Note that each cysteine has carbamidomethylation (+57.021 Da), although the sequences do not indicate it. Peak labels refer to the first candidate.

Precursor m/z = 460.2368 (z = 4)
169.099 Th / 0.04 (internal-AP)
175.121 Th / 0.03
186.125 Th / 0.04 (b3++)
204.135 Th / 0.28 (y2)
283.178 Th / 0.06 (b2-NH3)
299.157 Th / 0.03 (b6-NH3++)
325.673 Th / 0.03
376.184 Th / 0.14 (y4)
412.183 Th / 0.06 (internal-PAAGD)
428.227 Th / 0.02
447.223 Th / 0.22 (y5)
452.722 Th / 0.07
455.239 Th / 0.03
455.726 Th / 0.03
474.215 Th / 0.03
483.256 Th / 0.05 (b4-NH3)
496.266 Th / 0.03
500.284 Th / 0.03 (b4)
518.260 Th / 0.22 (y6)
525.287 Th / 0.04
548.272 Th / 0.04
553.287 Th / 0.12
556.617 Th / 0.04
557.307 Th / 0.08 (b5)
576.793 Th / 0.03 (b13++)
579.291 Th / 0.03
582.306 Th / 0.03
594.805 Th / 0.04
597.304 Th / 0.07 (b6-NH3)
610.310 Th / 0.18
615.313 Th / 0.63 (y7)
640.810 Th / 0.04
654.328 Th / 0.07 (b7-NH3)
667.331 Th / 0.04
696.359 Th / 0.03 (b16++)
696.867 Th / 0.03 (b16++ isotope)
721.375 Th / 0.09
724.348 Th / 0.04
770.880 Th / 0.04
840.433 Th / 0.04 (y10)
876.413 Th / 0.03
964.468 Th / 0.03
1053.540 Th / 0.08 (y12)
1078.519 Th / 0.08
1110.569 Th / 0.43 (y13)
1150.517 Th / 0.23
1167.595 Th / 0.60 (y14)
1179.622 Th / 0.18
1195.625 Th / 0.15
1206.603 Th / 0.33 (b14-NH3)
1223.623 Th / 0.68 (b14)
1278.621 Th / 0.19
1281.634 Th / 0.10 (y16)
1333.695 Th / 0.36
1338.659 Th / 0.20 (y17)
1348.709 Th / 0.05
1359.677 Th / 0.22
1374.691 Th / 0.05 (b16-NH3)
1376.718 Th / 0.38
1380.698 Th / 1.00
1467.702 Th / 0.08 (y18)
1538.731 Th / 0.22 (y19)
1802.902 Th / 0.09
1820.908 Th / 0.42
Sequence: (carb)-KKAEGGGGGGRPGAPAAGDGK
Conf.: weak
Other candidates: KK(carb)AEGGGGGGRPGAPAAGDGK (very weak); K(carb)KAEGGGGGGRPGAPAAGDGK (very weak)
Localization is not certain.
From protein: Heterogeneous nuclear ribonucleoprotein U (HNRNPU, Q00839)
Protein positions: 214-234
Taxon: Homo sapiens
Observed mass: 1836.918 Da

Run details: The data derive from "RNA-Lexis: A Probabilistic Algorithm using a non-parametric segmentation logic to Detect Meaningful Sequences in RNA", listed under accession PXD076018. The sample material stems from Homo sapiens. Digest: trypsin. Instrument | Orbitrap Exploris 480. Charge deconvolution was applied to those fragments whose charge was readable.